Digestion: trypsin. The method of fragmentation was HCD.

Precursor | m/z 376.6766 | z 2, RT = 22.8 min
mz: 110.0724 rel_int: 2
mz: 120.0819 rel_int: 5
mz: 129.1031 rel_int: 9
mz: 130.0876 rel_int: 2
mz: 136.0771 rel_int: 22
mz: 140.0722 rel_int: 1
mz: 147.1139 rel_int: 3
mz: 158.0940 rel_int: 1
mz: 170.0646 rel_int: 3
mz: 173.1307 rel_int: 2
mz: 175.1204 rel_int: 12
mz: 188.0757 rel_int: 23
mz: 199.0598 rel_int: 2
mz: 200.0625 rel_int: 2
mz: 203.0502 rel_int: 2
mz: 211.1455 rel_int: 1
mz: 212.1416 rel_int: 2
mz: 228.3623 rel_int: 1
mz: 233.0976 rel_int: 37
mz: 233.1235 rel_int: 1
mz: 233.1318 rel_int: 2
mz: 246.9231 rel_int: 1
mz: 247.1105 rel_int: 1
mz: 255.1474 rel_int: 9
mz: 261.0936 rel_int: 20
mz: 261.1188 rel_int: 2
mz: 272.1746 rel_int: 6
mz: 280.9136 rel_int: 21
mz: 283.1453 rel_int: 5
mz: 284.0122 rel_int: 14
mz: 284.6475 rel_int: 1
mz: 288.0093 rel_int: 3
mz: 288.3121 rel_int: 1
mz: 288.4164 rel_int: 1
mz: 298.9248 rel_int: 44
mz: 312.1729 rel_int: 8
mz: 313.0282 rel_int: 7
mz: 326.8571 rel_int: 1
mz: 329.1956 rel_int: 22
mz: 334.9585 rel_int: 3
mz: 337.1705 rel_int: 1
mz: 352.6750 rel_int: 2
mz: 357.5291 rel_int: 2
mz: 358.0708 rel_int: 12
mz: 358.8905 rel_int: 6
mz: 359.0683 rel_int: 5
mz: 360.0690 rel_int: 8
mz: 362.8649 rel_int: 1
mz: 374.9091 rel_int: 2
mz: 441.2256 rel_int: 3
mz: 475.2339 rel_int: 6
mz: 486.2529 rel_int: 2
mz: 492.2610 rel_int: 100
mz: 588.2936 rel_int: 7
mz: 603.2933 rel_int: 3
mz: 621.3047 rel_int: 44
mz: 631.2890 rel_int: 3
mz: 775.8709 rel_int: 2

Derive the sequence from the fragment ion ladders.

Precursor at m/z 376.6766 and 2+, hence neutral mass 751.339 Da.

Stepping through the y ions from the C-terminus, beginning from water plus a proton (19.018):
y1 175.1204: +156.1026 = R
y2 272.1746: +97.0542 = P
y3 329.1956: +57.0210 = G
y4 492.2610: +163.0654 = Y
y5 621.3047: +129.0437 = E
Intact peptide (MH+) less the final y ion: 131.04 = M

Peptide matched to the spectrum: MEYGPR, computed mass 751.332 Da.

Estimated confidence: very strong
Peaks accounted for:
y(1): 175.1204
y(2): 272.1746
y(3): 329.1956
y(4): 492.2610
y(5): 621.3047
b(2): 261.0936
y(1)-NH3: 158.0940
y(2)-NH3: 255.1474
y(3)-NH3: 312.1729
y(4)-NH3: 475.2339
y(5)-H2O: 603.2933
a(2): 233.0976
Y immonium: 136.0771